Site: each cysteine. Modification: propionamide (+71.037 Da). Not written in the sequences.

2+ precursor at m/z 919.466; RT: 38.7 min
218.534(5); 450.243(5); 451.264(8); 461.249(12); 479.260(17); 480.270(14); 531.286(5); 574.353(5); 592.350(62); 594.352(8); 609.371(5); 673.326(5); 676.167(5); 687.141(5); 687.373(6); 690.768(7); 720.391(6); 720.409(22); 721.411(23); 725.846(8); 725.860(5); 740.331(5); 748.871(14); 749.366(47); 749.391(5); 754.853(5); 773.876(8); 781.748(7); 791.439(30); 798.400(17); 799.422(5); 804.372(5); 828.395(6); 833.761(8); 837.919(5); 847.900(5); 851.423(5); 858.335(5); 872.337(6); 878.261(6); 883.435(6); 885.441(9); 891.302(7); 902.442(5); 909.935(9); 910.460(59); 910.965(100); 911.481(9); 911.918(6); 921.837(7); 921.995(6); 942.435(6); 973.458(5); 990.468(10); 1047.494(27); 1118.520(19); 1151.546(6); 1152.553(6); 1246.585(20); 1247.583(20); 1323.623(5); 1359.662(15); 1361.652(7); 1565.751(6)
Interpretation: EIVHIQAGQ[+0.9840]CGNQIGAK
Conf.: possible, 45%
Other candidates: EIVHLQAGQ[+0.9840]CGNQIGAK [possible, 45%]
Precursor neutral mass: 1836.917 Da
Peak identities under the best match: precursor-NH3++ (910.965) | b5 (592.350) | precursor-H2O++ (910.460) | b7 (791.439) | y10 (1047.494) | b6 (720.409) | y12 isotope (1247.583) | y12 (1246.585) | y11 (1118.520) | b4 (479.260) | y15++ (798.400) | y13 (1359.662) | y14++ (748.871) | b4-H2O (461.249) | y9 (990.468) | a4 (451.264) | b14-NH3++ (773.876) | b13++ (725.846) | y7 (687.373) | b10 isotope (1152.553) | b10 (1151.546) | internal HIQA (450.243) | y9-NH3 (973.458)

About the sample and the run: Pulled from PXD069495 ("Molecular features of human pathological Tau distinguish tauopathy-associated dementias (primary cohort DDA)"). Species: Homo sapiens. Experimental condition: material: cerebral cortex; clinical group: chronic traumatic encephalopathy; extract: sarkosyl-insoluble fraction. The protease here was trypsin. The data come from timsTOF Pro.